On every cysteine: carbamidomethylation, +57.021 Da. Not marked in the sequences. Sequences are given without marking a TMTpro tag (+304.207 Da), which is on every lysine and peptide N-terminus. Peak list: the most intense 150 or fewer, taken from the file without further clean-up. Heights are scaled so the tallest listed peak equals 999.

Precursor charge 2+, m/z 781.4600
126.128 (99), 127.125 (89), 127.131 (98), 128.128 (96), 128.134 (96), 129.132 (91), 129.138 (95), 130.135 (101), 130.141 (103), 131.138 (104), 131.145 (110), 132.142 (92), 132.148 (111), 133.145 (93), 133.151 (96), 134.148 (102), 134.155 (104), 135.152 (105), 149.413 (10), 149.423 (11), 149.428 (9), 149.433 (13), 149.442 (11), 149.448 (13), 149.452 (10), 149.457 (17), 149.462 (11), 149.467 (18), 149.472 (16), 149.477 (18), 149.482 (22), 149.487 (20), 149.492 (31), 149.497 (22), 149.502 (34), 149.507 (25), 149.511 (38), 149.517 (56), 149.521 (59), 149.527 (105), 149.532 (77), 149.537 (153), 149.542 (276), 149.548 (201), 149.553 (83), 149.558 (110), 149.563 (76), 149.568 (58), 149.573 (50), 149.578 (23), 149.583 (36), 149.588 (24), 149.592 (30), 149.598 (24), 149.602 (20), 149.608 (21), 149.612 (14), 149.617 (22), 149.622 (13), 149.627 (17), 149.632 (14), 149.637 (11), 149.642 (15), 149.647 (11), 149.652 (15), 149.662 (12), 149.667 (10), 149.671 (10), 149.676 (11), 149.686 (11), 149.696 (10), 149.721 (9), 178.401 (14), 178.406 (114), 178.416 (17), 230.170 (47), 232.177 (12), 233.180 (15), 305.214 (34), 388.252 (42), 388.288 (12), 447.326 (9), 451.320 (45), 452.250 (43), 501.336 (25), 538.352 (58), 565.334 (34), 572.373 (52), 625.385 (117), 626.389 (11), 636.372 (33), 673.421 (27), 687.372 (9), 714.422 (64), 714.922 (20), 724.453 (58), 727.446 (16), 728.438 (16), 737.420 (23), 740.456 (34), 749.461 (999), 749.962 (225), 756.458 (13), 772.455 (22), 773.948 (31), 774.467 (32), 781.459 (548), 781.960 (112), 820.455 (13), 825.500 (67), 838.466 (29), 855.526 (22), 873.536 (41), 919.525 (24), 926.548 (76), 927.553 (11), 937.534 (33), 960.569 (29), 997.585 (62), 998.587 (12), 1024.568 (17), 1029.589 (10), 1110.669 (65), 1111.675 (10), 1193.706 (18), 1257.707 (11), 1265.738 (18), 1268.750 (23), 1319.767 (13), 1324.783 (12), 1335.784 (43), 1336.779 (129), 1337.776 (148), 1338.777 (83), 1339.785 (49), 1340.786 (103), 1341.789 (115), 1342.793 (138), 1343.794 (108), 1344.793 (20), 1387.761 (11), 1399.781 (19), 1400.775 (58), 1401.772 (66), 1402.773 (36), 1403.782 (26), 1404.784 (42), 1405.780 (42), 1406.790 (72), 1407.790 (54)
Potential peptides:
1. M(ox)LATTVSSK | 90%
Elemental formula: C55[13C]14H122N12[15N]4O21S
Calculated mass: 1560.9042 Da
Mass error: +0.8 ppm
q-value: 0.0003
Ions assigned:
126.128 tag reporter
127.125 tag reporter
127.131 tag reporter
128.128 tag reporter
128.134 tag reporter
129.132 tag reporter
129.138 tag reporter
130.135 tag reporter
130.141 tag reporter
131.138 tag reporter
131.145 tag reporter
132.142 tag reporter
132.148 tag reporter
133.145 tag reporter
133.151 tag reporter
134.148 tag reporter
134.155 tag reporter
135.152 tag reporter
305.214 intact tag
451.320 y1
452.250 b1
501.336 b2-CH4SO
538.352 y2
565.334 b2
572.373 b3-CH4SO
625.385 y3
626.389 y3 iso1
636.372 b3
673.421 b4-CH4SO
724.453 y4
737.420 b4
749.461 prec-CH4SO 2+
749.962 prec-CH4SO 2+ iso1
772.455 prec-H2O 2+
774.467 b5-CH4SO
781.459 prec 2+
781.960 prec 2+ iso1
820.455 b5-H2O
825.500 y5
838.466 b5
873.536 b6-CH4SO
919.525 b6-H2O
926.548 y6
927.553 y6 iso1
937.534 b6
960.569 b7-CH4SO
997.585 y7
998.587 y7 iso1
1024.568 b7
1110.669 y8
1111.675 y8 iso1

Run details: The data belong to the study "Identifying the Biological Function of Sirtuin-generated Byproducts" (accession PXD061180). This sample is of Homo sapiens origin. Sample conditions: strain: HCT116; material: cell lysate; extract: soluble fraction after 48-58 °C heat gradient; multiplexed treatments: water control, O-acetyl-ADP-ribose, ADP-ribose, nicotinamide, NAD, AMP (1 mM each). The proteins had been digested by trypsin. Run on Orbitrap Fusion Lumos, fragmented with HCD.